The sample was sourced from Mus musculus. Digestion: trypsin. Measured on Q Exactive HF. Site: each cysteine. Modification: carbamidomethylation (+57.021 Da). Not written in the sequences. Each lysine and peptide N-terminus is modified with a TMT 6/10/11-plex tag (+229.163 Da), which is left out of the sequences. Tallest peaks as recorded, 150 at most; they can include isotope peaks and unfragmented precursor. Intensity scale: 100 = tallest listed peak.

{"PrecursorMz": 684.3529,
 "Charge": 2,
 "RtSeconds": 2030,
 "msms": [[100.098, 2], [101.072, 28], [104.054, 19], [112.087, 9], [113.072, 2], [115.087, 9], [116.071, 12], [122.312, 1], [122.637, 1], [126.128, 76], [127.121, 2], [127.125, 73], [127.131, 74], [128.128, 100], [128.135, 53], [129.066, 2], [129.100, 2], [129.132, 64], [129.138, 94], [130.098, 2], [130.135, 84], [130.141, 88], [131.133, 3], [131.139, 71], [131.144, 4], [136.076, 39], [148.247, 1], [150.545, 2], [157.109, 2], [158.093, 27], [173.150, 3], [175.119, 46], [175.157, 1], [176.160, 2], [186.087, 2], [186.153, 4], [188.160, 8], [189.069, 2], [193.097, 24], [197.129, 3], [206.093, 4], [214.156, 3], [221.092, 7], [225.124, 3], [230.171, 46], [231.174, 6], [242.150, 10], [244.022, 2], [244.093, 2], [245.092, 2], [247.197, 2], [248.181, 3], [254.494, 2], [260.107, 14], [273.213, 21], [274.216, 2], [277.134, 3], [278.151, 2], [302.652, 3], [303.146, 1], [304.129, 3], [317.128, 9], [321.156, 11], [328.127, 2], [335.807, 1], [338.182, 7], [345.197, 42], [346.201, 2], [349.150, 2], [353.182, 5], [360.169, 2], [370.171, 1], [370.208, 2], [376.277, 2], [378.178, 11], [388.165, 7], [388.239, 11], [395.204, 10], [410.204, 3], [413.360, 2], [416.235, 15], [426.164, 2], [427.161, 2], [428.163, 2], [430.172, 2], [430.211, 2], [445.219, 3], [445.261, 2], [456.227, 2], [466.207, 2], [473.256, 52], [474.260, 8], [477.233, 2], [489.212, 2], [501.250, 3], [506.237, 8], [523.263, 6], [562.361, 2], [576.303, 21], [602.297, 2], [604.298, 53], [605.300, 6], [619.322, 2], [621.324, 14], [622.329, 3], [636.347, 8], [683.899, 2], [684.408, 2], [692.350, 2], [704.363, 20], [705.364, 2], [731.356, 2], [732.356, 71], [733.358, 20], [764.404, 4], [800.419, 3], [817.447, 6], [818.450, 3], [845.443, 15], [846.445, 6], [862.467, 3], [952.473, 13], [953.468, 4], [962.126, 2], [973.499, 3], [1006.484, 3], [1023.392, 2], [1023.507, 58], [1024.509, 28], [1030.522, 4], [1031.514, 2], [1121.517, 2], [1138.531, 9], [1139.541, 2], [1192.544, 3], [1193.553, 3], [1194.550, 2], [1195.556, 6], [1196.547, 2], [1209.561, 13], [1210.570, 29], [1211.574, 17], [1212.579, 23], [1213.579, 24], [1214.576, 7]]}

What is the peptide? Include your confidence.
1. DAGMQLQGYR (confidence 99%)

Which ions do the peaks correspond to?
[(101.072, "immonium Q"), (104.054, "immonium M"), (112.087, "immonium R-17"), (126.128, "reporter ion"), (127.121, "reporter ion"), (127.125, "reporter ion"), (127.131, "reporter ion"), (128.128, "reporter ion"), (128.135, "reporter ion"), (129.066, "int AG"), (129.132, "reporter ion"), (129.138, "reporter ion"), (130.135, "reporter ion"), (130.141, "reporter ion"), (131.133, "reporter ion"), (131.139, "reporter ion"), (131.144, "reporter ion"), (136.076, "immonium Y"), (157.109, "y1-18"), (158.093, "y1-17"), (175.119, "y1"), (186.087, "int QG"), (189.069, "int GM"), (193.097, "int GY-28"), (214.156, "int QL-28"), (221.092, "int GY"), (230.171, "whole tag"), (231.174, "whole tag 13C"), (242.150, "int QL"), (260.107, "int MQ"), (317.128, "int GMQ"), (321.156, "y2-17"), (338.182, "y2"), (345.197, "b1"), (346.201, "b1 13C"), (349.150, "int QGY"), (370.208, "int QLQ"), (378.178, "y3-17"), (388.165, "int AGMQ"), (388.239, "a2"), (395.204, "y3"), (416.235, "b2"), (430.211, "int GMQL"), (445.261, "a3"), (473.256, "b3"), (474.260, "b3 13C"), (501.250, "int MQLQ"), (506.237, "y4-17"), (523.263, "y4"), (576.303, "a4"), (604.298, "b4"), (605.300, "b4 13C"), (619.322, "y5-17"), (636.347, "y5"), (704.363, "a5"), (705.364, "a5 13C"), (732.356, "b5"), (733.358, "b5 13C"), (764.404, "y6"), (817.447, "a6"), (818.450, "a6 13C"), (845.443, "b6"), (846.445, "b6 13C"), (952.473, "y8"), (953.468, "y8 13C"), (973.499, "b7"), (1006.484, "y9-17"), (1023.507, "y9"), (1024.509, "y9 13C"), (1030.522, "b8")]

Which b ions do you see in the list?
b1, b2, b3, b4, b5, b6, b7 and b8.